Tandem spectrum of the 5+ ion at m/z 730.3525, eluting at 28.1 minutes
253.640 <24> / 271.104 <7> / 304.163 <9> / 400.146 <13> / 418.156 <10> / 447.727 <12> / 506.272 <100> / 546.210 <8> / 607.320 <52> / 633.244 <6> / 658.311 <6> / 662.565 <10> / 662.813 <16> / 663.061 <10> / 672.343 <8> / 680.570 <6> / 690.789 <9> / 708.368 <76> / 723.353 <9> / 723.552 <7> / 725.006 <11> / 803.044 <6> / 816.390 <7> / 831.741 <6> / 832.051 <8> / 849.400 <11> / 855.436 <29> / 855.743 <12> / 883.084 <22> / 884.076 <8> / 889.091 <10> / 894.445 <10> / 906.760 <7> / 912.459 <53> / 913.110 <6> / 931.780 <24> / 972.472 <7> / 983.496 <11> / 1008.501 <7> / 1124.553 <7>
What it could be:
#1 NSSEQSASGPATGGHHQPLHQSPLSATAGFTTPSFR, probability 90%
Formula: C155H235N49O54
Monoisotopic mass: 3646.7149 Da
Mass error: +3.1 ppm
Share of listed intensity explained: 70%
Bonds covered: 10 of 35
Observed mass: 3646.726 Da
Marked peaks: {"y4": 506.272, "y6": 708.368, "y8": 912.459, "y5": 607.320, "y7": 855.436, "b29+++": 931.780, "y4++": 253.640, "b4-H2O": 400.146, "y8-H2O++": 447.727, "y9": 983.496, "b4": 418.156, "b27+++": 889.091, "y8-H2O": 894.445, "y5++": 304.163, "b5": 546.210, "y19+++": 672.343, "b3-H2O": 271.104, "b6": 633.244}

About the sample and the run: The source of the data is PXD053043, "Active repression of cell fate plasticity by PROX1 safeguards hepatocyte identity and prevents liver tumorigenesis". The sample comes from Mus musculus. Experimental condition: strain: C57BL/6N; extract: nuclear lysate immunoprecipitation. Cleavage enzyme: trypsin. Acquisition: HCD on Orbitrap Exploris 480.